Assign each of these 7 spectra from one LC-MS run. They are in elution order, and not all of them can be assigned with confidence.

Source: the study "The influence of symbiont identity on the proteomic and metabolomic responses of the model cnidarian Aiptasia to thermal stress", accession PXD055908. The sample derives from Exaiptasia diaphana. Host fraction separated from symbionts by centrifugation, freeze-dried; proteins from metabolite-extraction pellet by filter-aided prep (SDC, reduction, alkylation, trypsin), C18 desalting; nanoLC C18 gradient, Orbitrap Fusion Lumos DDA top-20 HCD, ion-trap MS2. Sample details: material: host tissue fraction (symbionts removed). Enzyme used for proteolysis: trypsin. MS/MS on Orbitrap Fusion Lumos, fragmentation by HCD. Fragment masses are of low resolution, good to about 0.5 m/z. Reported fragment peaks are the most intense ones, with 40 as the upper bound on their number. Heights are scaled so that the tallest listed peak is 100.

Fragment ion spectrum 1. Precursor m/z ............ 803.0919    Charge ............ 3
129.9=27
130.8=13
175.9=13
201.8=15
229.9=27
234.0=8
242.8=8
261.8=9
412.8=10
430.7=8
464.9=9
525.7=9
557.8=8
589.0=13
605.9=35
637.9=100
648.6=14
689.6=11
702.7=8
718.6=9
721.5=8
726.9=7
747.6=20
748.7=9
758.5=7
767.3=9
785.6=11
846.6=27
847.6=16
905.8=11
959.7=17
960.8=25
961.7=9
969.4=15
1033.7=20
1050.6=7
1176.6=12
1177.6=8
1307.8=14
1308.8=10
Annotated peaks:
  648.6 y6
  747.6 y7 +V
  846.6 y8 +V
  959.7 y9 +L
  605.9 y11++ +NH
  1307.8 y12 +P
  718.6 y13++ +K
  969.4 y17++
  726.9 y19+++ +IK
  748.7 y7 isotope
  1308.8 y12 isotope
Proposed sequence: VEIKQDEEKPNHLVVAISSDR selected as M+1 - 90%
Modifications: none; Monoisotopic mass: 2405.2551 Da; Backbone bonds with an ion: 9 of 20

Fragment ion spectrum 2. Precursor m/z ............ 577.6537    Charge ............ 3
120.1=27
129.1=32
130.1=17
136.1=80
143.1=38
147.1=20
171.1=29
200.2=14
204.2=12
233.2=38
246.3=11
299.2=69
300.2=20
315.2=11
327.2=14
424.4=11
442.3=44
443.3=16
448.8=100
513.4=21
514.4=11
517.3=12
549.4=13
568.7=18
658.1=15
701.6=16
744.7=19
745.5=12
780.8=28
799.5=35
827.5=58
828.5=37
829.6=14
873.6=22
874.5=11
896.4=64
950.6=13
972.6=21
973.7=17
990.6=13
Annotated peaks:
  147.1 y1 +K
  517.3 y4 +TIR
  873.6 y7 +ELN
  972.6 y8 +V
  701.6 y13++
  780.8 y15++ +AS
  171.1 b2 +AV
  129.1 y1-H2O
  143.1 a2
  658.1 y12++ or b14++
  874.5 y7 isotope
Proposed sequence: AVASSGGDIVELNTIRK selected as M+1 - 99%
Modifications: none; Monoisotopic mass: 1728.9370 Da; Backbone bonds with an ion: 6 of 16

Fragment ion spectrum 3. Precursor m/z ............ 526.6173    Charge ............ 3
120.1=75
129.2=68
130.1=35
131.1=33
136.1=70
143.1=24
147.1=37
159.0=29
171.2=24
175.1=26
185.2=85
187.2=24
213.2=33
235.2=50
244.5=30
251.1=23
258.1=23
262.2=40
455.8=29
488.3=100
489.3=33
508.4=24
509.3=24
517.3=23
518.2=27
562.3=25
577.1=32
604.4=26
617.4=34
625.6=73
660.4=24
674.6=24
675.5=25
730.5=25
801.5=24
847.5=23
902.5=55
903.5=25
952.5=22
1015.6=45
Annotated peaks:
  175.1 y1 +R
  262.2 y2 +S
  488.3 y4 +PE
  617.4 y5 +E
  730.5 y6 +I
  801.5 y7 +A
  902.5 y8 +T
  1015.6 y9 +L
  508.4 y9++
  577.1 y10++ +H
  625.6 y11++ +P
  455.8 y12+++ +D
  213.2 b2 +LV
  562.3 b5 +DPH
  675.5 b6 +L
  847.5 b8 +TA
  185.2 a2
  489.3 y4 isotope
  903.5 y8 isotope
Proposed sequence: LVDPHLTAIEPESR selected as M+1 - 99%
Modifications: none; Monoisotopic mass: 1575.8257 Da; Backbone bonds with an ion: 11 of 13

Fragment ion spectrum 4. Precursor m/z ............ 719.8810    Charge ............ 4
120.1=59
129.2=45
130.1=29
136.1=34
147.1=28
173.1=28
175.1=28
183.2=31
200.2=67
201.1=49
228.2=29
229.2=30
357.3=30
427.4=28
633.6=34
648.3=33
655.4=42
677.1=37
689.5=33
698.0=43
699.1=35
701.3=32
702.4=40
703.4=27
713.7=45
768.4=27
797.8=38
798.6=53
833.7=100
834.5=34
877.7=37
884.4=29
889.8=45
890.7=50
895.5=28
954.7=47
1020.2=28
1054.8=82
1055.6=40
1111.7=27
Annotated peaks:
  175.1 y1 +R
  633.6 y10++
  797.8 y13++ +SLE
  833.7 y14++ +A
  889.8 y15++ +L
  954.7 y16++ +E
  1054.8 y18++ +AE
  229.2 b2 +VE
  357.3 b3 +Q
  655.4 b6 +INA
  768.4 b7 +I
  895.5 b24-H2O+++ or b24-NH3+++
  136.1 Y immonium
Proposed sequence: VEQINAIAEELASLEYSKIDEVQKR selected as M+1 - 90%
Modifications: none; Monoisotopic mass: 2874.4975 Da; Backbone bonds with an ion: 10 of 24

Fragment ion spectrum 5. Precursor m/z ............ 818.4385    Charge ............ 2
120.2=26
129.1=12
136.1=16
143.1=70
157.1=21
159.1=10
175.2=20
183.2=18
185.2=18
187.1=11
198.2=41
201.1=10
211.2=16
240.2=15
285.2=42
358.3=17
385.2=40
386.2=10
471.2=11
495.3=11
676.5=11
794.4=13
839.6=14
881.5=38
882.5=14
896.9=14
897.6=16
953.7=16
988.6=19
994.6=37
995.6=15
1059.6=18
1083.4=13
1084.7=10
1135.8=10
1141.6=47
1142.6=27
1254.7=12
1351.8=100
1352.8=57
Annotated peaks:
  175.2 y1 +R
  794.4 y6
  881.5 y7 +S
  994.6 y8 +L
  1141.6 y9 +F
  1254.7 y10 +L
  1351.8 y11 +P
  676.5 y11++
  285.2 b2 +(cam)-IN
  495.3 b4 +PL
  157.1 y1-H2O
  143.1 a1
  120.2 F immonium
  882.5 y7 isotope
  995.6 y8 isotope
  1142.6 y9 isotope
  1352.8 y11 isotope
Proposed sequence: (cam)-INPLFLSTIEEFR - 45%; something else - 55%

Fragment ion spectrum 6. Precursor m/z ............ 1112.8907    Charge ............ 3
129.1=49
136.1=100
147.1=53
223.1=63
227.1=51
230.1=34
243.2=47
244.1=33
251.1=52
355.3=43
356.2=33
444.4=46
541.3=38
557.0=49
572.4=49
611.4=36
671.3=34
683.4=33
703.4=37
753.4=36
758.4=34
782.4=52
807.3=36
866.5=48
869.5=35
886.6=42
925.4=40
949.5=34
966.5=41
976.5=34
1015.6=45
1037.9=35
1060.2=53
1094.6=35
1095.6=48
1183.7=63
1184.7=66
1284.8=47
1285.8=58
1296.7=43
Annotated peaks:
  147.1 y1 +K
  444.4 y4 +LLA
  572.4 y5 +Q
  758.4 y7 +SV
  886.6 y8 +Q
  1015.6 y9 +E
  557.0 y10++ +P
  1183.7 y11 +A
  1284.8 y12 +T
  251.1 b2 +SY
  753.4 b6
  129.1 y1-H2O
  223.1 a2
  136.1 Y immonium
Proposed sequence: SYYPELNNDLELEELTQTAPEQSVQLLAK selected as M+1 - 90%
Modifications: none; Monoisotopic mass: 3334.6456 Da; Backbone bonds with an ion: 11 of 28

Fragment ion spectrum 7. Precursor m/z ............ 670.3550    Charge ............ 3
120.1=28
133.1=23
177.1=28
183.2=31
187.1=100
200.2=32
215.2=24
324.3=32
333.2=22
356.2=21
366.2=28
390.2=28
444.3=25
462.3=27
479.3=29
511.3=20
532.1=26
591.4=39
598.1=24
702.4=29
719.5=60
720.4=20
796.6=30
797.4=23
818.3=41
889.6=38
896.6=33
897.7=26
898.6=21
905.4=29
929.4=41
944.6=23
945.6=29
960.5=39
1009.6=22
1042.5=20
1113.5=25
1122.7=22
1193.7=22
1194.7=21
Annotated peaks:
  896.6 y7
  1009.6 y8 +L
  1122.7 y9 +L
  1193.7 y10 +A
  215.2 b2 +DV
  444.3 b8++
  1113.5 b10 +LL
  356.2 y3-H2O
  187.1 a2
  818.3 b14++ or y14++
  1194.7 y10 isotope
Proposed sequence: DVC(cam)NDVLALLTNH(cam)LINK - 35%; something else - 65%